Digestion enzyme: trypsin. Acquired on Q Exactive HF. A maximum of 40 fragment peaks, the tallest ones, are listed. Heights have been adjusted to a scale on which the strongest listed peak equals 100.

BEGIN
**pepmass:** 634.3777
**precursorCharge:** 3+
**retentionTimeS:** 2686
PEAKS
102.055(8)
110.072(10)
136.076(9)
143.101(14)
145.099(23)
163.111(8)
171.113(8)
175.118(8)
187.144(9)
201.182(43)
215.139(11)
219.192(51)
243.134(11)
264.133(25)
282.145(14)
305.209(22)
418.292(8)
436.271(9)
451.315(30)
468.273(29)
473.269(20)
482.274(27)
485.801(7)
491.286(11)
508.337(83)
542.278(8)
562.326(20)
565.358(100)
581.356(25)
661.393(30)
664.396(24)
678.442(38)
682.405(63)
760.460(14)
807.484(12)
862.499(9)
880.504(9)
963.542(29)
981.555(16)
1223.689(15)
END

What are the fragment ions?
102.055: imm. E, 136.076: imm. Y, 171.113: internal LG, 187.144: internal LT-CO, 215.139: internal LT, 243.134: internal LE, 305.209: tag ion, 451.315: y1, 468.273: b1, 508.337: y2, 542.278: internal PTTLE, 565.358: y3, 581.356: b2, 664.396: b3-H2O, 678.442: y4, 682.405: b3, 807.484: y5, 862.499: b5-H2O, 880.504: b5, 963.542: b6-H2O, 981.555: b6

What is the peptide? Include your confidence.
[iTRAQ8plex]-YLTPTTLELGGK[iTRAQ8plex]
Probability correct: 0.99
Runners-up: n/a